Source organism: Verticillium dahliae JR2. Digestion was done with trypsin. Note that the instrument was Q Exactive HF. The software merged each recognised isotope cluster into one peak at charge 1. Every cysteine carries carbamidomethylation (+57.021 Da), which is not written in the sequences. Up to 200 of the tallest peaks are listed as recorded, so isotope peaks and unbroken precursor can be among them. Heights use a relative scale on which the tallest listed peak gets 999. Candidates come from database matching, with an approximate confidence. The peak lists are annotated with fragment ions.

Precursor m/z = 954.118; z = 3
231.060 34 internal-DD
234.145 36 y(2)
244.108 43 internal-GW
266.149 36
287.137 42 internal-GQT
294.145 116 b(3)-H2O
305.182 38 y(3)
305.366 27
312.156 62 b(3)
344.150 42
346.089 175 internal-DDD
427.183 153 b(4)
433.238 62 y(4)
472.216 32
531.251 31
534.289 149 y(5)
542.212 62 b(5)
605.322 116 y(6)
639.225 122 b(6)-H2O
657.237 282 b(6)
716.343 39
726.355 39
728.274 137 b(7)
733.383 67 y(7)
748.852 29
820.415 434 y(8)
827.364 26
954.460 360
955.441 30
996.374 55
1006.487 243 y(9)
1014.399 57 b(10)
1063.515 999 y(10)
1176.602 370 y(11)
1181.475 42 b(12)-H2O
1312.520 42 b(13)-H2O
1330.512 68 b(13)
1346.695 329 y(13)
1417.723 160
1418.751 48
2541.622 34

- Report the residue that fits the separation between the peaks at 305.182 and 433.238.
  Observed difference: 128.056. Matching residue: glutamine (Q). Residue mass: 128.059.

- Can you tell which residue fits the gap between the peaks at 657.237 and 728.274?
  Peak-to-peak difference 71.037; matches alanine (A), residue mass 71.037.

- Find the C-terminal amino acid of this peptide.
  Lysine [K].

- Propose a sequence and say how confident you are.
  #1 [Gln->pyro-Glu]-QSIDDDAGQTGQMLAGLLGWSQATQASK - 99%

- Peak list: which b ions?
  b3, b4, b5, b6, b7, b10 and b13.

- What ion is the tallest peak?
  The ion y(10) gives the peak at m/z 1063.515; it corresponds to the last 10 residues (GWSQATQASK), charge 1+.